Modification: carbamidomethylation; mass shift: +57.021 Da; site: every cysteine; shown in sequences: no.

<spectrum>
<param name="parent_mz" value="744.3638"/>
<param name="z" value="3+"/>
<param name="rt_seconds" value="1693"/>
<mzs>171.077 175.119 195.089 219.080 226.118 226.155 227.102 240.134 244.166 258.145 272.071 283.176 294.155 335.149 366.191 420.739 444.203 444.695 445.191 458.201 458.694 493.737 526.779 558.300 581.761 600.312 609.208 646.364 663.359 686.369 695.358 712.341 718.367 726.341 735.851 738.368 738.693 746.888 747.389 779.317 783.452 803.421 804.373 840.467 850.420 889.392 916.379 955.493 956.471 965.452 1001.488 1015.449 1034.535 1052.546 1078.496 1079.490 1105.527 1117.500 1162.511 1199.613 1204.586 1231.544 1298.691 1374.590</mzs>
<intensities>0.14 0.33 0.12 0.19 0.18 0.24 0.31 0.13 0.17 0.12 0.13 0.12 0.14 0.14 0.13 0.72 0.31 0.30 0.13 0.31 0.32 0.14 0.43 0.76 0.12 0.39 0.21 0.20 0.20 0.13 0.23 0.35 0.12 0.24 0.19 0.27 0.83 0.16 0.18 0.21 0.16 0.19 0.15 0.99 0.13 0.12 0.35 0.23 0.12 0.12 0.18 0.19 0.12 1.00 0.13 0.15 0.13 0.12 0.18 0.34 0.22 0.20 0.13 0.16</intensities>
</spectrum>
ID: QCEAHLGHVFPDGPKPTGQR - firm, 99%
Modified residues: only the fixed ones
Monoisotopic mass: 2230.0702 Da
Mass error: -0.3 ppm
Intensity explained: 64%
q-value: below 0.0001
From protein: Methionine-R-sulfoxide reductase B2, mitochondrial (Msrb2, Q78J03)
Observed mass: 2230.070 Da
Order not fixed by the main ion series: Q1-H5, P14-K15, P16-Q19
Assignments:
y1 175.119
y5 558.300
y7 783.452
y8 840.467
y8(2+) 420.739
y9 955.493
y10 1052.546
y10(2+) 526.779
y11 1199.613
y11(2+) 600.312
y12 1298.691
y13(2+) 718.367
y14(2+) 746.888
y15(2+) 803.421
y10-18 1034.535
b2-17 272.071
b5-17 609.208
b7-17 779.317
b8-17 916.379
b8-18(2+) 458.201
b8-17(2+) 458.694
b9-17 1015.449
b10-17 1162.511
b10-17(2+) 581.761
b12-17 1374.590
precursor-18(3+) 738.368
precursor-17(3+) 738.693
int. GH 195.089
int. PK 226.155
int. GPK 283.176
int. GHV 294.155
y14(2+) M+1 747.389

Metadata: In terms of species, the sample is from Mus musculus. Sample conditions: strain: C57; material: sensorimotor cortex homogenate; treatment: alpha-synuclein preformed fibrils; time: 3 months post-injection; extract: phosphopeptide enrichment (PolyMAC). The sample was digested using trypsin. Mass spectrometer: Orbitrap Fusion Lumos. Fragmentation method: HCD.